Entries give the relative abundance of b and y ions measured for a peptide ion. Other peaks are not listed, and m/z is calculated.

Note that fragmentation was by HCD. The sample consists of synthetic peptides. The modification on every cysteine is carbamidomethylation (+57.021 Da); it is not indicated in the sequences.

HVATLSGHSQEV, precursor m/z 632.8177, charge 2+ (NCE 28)
<pre>
118.086[2] [y_1],
237.135[97] [b_2],
308.172[11] [b_3],
402.212[8] [b_8(2+)],
409.219[4] [b_4],
445.728[7] [b_9(2+)],
462.219[3] [y_4],
509.757[34] [b_10(2+)],
522.303[6] [b_5],
574.278[71] [b_11(2+)],
599.278[7] [y_5],
609.336[3] [b_6],
656.300[8] [y_6],
666.357[4] [b_7],
743.332[13] [y_7],
803.416[13] [b_8],
856.416[6] [y_8],
890.448[10] [b_9],
957.464[15] [y_9],
1028.501[100] [y_10],
1127.569[20] [y_11]
</pre>

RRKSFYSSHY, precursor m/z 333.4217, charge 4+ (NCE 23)
<pre>
182.081[10] [y_1],
221.156[1] [b_3(2+)],
225.806[1] [b_5(3+)],
247.106[7] [y_4(2+)],
280.161[12] [b_6(3+)],
309.172[3] [b_7(3+)],
319.140[29] [y_2],
328.637[4] [y_5(2+)],
338.206[20] [b_5(2+)],
383.869[5] [b_9(3+)],
406.172[33] [y_3],
419.738[16] [b_6(2+)],
463.254[2] [b_7(2+)],
493.204[100] [y_4],
506.770[12] [b_8(2+)],
656.267[7] [y_5]
</pre>

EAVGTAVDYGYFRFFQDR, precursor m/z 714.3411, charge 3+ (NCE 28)
<pre>
175.119[9] [y_1],
201.087[30] [b_2],
300.155[5] [b_3],
618.301[6] [y_9(2+)],
699.833[41] [y_10(2+)],
712.341[1] [y_5],
757.347[41] [y_11(2+)],
806.881[49] [y_12(2+)],
842.399[53] [y_13(2+)],
892.923[24] [y_14(2+)],
921.434[100] [y_15(2+)],
970.968[31] [y_16(2+)],
1006.487[2] [y_17(2+)]
</pre>

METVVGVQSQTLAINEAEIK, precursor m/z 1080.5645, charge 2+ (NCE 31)
<pre>
147.113[12] [y_1],
260.197[20] [y_2],
261.090[67] [b_2],
362.138[100] [b_3],
389.239[10] [y_3],
460.277[27] [y_4],
461.206[48] [b_4],
560.275[17] [b_5],
589.319[24] [y_5],
617.296[23] [b_6],
703.362[98] [y_6],
716.365[13] [b_7],
816.446[58] [y_7],
844.423[5] [b_8],
887.483[81] [y_8],
1000.567[42] [y_9],
1101.615[55] [y_10],
1229.674[26] [y_11],
1316.706[82] [y_12],
1444.764[64] [y_13],
1543.833[13] [y_14],
1600.854[84] [y_15],
1699.922[22] [y_16]
</pre>

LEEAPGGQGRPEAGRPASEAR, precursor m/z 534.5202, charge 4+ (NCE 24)
<pre>
243.134[29] [b_2],
246.156[4] [y_2],
372.177[8] [b_3],
443.214[7] [b_4],
457.744[1] [y_9(2+)],
532.605[3] [y_16(3+)],
533.268[1] [y_5],
564.956[89] [y_17(3+)],
588.635[29] [y_18(3+)],
631.649[100] [y_19(3+)],
674.663[18] [y_20(3+)],
675.326[12] [b_14(2+)]
</pre>

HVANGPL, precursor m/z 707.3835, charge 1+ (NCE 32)
<pre>
229.155[29] [y_2],
237.135[100] [b_2],
286.176[23] [y_3],
308.172[22] [b_3],
422.215[26] [b_4],
471.256[9] [y_5],
479.236[33] [b_5],
570.325[4] [y_6]
</pre>

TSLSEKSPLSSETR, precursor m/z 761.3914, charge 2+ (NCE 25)
<pre>
175.119[9] [y_1],
189.087[9] [b_2],
276.167[27] [y_2],
389.203[11] [b_4],
492.241[7] [y_4],
502.772[5] [y_9(2+)],
518.246[10] [b_5],
567.293[8] [y_10(2+)],
579.273[7] [y_5],
610.810[34] [y_11(2+)],
646.341[12] [b_6],
667.352[32] [y_12(2+)],
710.868[11] [y_13(2+)],
733.373[38] [b_7],
789.410[89] [y_7],
876.442[100] [y_8],
1004.537[40] [y_9],
1133.580[19] [y_10],
1220.612[19] [y_11],
1246.616[12] [b_12],
1333.696[7] [y_12],
1347.664[6] [b_13]
</pre>

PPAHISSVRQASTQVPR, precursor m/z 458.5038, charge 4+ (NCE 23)
<pre>
136.589[3] [y_2(2+)],
175.119[4] [y_1],
186.124[1] [y_3(2+)],
202.108[6] [b_4(2+)],
250.153[1] [y_4(2+)],
258.650[11] [b_5(2+)],
272.172[39] [y_2],
300.677[5] [y_5(2+)],
302.166[17] [b_6(2+)],
371.240[29] [y_3],
382.212[9] [b_11(3+)],
403.209[52] [b_4],
411.223[18] [b_12(3+)],
439.241[11] [y_12(3+)],
444.905[7] [b_13(3+)],
476.935[5] [y_13(3+)],
487.592[6] [b_14(3+)],
499.299[27] [y_4],
516.293[3] [b_5],
521.791[4] [y_9(2+)],
522.622[9] [y_14(3+)],
537.296[1] [b_10(2+)],
546.301[4] [y_15(3+)],
571.325[4] [y_10(2+)],
572.815[7] [b_11(2+)],
578.652[79] [y_16(3+)],
600.346[11] [y_5],
614.841[40] [y_11(2+)],
616.331[25] [b_12(2+)],
658.357[100] [y_12(2+)],
666.855[23] [b_13(2+)],
687.378[1] [y_6],
714.900[11] [y_13(2+)],
730.884[32] [b_14(2+)],
783.429[3] [y_14(2+)]
</pre>